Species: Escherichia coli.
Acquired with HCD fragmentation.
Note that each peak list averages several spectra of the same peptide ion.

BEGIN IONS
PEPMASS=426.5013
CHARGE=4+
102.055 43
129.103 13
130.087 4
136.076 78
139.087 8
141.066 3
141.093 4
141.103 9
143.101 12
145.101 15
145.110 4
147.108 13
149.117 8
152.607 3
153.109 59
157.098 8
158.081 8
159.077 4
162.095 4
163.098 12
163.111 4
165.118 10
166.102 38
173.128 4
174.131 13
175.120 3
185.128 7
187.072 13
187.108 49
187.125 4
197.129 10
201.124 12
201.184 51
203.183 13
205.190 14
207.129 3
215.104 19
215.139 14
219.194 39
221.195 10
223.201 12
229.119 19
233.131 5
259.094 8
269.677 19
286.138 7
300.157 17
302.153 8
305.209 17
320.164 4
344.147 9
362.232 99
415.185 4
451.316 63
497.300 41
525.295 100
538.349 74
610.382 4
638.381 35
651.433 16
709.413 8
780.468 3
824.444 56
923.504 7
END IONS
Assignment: (itraq8)-GYLADVELSK(itraq8) (confident, 99%)
Mods: an iTRAQ 8-plex tag on the N-terminus and an iTRAQ 8-plex tag on K10
Formula: C63[13C]14H127N17[15N]2O23
Explained intensity: 65%
Protein: ATP synthase subunit alpha (atpA, P0ABB0)
Taxon: Escherichia coli
Fragment ions:
m/z 102.055: immonium E
m/z 136.076: immonium Y
m/z 159.077: internal-AD-CO
m/z 173.128: internal-LS-CO
m/z 185.128: internal-LA
m/z 187.072: internal-AD
m/z 187.108: internal-DV-CO
m/z 201.124: internal-LS
m/z 215.104: internal-DV
m/z 229.119: internal-VE
m/z 269.677: y2++
m/z 286.138: internal-ADV
m/z 300.157: internal-LAD
m/z 305.209: whole tag
m/z 344.147: internal-DVE
m/z 362.232: b1
m/z 415.185: internal-ADVE
m/z 451.316: y1
m/z 497.300: a2
m/z 525.295: b2
m/z 538.349: y2
m/z 610.382: a3
m/z 638.381: b3
m/z 651.433: y3
m/z 709.413: b4
m/z 780.468: y4
m/z 824.444: b5
m/z 923.504: b6